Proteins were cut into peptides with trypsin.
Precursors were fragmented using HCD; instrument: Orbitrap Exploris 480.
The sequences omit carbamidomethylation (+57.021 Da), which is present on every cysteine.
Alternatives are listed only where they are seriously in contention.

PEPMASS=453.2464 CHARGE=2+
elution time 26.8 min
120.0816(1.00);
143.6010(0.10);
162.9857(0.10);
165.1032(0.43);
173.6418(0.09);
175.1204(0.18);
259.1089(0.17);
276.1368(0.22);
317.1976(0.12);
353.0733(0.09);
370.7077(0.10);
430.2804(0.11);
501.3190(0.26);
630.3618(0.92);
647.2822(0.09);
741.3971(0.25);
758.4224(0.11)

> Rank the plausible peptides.
1) FQEALAAR (firm)

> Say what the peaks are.
120.0816 imm. F | 175.1204 y1+ | 259.1089 b2-NH3+ | 276.1368 b2+ | 317.1976 y3+ | 370.7077 y7-H2O++ | 430.2804 y4+ | 501.3190 y5+ | 630.3618 y6+ | 741.3971 y7-NH3+ | 758.4224 y7+